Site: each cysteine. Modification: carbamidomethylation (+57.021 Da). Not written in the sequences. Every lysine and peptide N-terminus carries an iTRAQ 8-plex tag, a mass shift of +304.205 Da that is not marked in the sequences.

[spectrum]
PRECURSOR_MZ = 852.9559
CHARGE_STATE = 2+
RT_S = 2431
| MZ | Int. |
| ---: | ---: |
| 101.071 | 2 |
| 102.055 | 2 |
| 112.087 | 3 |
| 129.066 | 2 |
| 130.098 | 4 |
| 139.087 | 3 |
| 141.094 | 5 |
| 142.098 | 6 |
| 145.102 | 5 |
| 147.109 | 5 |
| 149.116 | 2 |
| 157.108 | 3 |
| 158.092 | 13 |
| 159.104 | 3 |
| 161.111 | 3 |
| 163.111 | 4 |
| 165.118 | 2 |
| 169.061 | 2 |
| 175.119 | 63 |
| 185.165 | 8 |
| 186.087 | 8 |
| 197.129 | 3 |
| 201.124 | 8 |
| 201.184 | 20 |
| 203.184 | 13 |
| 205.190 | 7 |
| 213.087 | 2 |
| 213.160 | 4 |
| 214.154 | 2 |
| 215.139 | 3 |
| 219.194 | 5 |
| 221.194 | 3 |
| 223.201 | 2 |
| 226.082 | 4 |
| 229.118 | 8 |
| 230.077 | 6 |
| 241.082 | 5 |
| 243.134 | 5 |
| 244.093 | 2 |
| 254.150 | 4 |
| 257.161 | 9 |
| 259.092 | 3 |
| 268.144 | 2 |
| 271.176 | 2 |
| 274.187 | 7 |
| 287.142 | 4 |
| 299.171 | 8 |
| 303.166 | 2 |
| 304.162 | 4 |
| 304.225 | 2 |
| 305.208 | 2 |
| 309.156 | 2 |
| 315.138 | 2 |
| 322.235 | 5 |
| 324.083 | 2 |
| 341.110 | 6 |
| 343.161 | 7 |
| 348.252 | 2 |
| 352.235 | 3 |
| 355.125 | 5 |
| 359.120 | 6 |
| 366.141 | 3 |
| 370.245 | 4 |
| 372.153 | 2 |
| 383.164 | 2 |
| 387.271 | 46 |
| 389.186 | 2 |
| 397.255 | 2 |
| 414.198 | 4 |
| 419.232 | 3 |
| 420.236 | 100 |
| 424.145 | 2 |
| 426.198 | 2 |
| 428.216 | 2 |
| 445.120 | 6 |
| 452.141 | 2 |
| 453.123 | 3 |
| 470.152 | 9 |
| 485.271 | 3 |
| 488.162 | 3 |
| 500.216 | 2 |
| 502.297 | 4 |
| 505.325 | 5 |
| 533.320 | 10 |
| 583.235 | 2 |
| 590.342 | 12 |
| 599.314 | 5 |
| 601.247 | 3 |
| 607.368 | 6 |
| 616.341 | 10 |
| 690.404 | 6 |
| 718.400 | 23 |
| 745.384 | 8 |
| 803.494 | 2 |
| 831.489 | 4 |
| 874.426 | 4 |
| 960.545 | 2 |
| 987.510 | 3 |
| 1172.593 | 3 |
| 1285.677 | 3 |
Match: DLGQIEENDLVR
Certainty: confident
Calculated mass: 1703.8997 Da | Precursor mass error: -1.4 ppm | Share of listed intensity explained: 70% | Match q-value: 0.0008 | Protein: Disco-interacting protein 2 homolog B (Dip2b, A0ABK0M0J6) | Measured neutral mass: 1703.897 Da
Ions assigned: 101.071 is immonium Q, 102.055 is immonium E, 112.087 is immonium R-NH3, 157.108 is y(1)-H2O, 158.092 is y(1)-NH3, 175.119 is y(1), 185.165 is internal-LV-CO, 186.087 is internal-GQ, 201.124 is internal-DL-CO, 213.160 is internal-LV, 215.139 is internal-IE-CO, 226.082 is internal-EN-H2O, 229.118 is internal-DL, 230.077 is internal-ND, 241.082 is internal-EE-H2O, 243.134 is internal-IE, 244.093 is internal-EN, 257.161 is y(2)-NH3, 259.092 is internal-EE, 274.187 is y(2), 299.171 is internal-LGQ, 305.208 is whole tag, 341.110 is internal-END-H2O, 343.161 is internal-NDL, 359.120 is internal-END, 370.245 is y(3)-NH3, 387.271 is y(3), 420.236 is b(1), 428.216 is internal-GQIE, 485.271 is y(4)-NH3, 488.162 is internal-EEND, 502.297 is y(4), 505.325 is a(2), 533.320 is b(2), 590.342 is b(3), 599.314 is y(5)-NH3, 616.341 is y(5), 690.404 is a(4), 718.400 is b(4), 745.384 is y(6), 803.494 is a(5), 831.489 is b(5), 874.426 is y(7), 987.510 is y(8), 1172.593 is y(10), 1285.677 is y(11)

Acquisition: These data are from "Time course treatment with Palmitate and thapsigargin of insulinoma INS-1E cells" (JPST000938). The sample comes from Rattus rattus. Sample details: material: INS-1E insulinoma cells; strain: INS-1E. Protease: trypsin. The mass spectrometer used was LTQ Orbitrap Velos, with HCD as the fragmentation method.